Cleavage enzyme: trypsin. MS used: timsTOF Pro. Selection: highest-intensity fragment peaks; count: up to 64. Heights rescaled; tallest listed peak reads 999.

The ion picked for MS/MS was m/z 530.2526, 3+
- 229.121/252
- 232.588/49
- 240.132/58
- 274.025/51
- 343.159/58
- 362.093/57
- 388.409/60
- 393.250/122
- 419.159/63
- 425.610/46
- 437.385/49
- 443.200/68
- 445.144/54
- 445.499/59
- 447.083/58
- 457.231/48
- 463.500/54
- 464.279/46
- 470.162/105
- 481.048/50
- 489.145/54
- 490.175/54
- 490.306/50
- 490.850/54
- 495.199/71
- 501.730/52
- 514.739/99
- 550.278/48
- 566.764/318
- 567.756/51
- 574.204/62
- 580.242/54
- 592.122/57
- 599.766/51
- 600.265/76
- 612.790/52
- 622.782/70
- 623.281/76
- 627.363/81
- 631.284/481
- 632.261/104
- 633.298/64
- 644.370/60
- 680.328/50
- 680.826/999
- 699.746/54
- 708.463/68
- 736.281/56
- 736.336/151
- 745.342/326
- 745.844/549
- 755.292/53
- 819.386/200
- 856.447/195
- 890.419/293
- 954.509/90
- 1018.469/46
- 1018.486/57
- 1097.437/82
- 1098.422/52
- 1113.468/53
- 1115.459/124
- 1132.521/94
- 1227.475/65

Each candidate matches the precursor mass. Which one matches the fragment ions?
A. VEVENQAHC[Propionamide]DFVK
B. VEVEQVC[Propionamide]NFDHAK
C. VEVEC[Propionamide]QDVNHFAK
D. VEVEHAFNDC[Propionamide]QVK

VEVENQAHC[Propionamide]DFVK (A). Matched b and y ions stand at 11 for A, 7 for B, 7 for C and 7 for D.

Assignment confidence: almost certain, 99%
Labelled peaks: 229.121 = b2; 343.159 = internal VEN; 393.250 = y3; 457.231 = b4; 566.764 = y9++; 574.204 = internal HC[Propionamide]DF; 631.284 = y10++; 680.826 = y11++; 736.336 = y12-H2O++; 745.342 = y12++; 745.844 = y12++ isotope; 819.386 = y6; 890.419 = y7; 1018.469 = y8; 1132.521 = y9